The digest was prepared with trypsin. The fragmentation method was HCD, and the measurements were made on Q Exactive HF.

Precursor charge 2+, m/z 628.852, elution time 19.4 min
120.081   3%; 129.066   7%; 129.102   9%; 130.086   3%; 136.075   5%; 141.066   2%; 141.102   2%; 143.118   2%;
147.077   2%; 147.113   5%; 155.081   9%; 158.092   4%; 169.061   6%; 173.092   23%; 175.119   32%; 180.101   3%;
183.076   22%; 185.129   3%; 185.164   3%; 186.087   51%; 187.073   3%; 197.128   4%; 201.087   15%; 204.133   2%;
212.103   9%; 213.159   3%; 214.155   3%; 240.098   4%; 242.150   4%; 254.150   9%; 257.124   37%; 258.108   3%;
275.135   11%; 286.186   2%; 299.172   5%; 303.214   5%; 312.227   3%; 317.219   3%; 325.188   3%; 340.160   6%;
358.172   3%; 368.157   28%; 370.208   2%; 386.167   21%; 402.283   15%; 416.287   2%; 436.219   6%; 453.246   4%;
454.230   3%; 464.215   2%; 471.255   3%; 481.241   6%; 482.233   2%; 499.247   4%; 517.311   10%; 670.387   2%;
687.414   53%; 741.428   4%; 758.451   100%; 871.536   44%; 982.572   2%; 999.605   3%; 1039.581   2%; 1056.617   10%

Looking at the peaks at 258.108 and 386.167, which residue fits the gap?
Between the peaks lies a gap of 128.059, matching glutamine (Q), for which the residue mass is 128.059.

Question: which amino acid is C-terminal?
R = arginine.

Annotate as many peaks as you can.
175.119 (y1+), 303.214 (y2+), 402.283 (y3+), 517.311 (y4+), 687.414 (y6+), 758.451 (y7+), 871.536 (y8+), 1056.617 (y10+), 201.087 (b2+), 258.108 (b3+), 386.167 (b4+), 499.247 (b5+), 158.092 (y1-NH3+), 286.186 (y2-NH3+), 670.387 (y6-NH3+), 741.428 (y7-NH3+), 982.572 (y9-NH3+), 1039.581 (y10-NH3+), 183.076 (b2-H2O+), 240.098 (b3-H2O+), 368.157 (b4-H2O+), 481.241 (b5-H2O+), 173.092 (a2+), 358.172 (a4+), 471.255 (a5+), 129.066 (int. AG), 185.129 (int. IA), 186.087 (int. GQ), 214.155 (int. QI-CO), 242.150 (int. QI), 257.124 (int. AGQ), 299.172 (int. GQI), 370.208 (int. AGQI)

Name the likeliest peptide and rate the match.
EAGQIAGLDVKR (prob. 0.99)

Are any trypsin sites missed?
1, namely after K11.

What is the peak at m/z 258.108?
mz=258.108; ion=b3+; description=the first 3 residues (EAG), charge 1+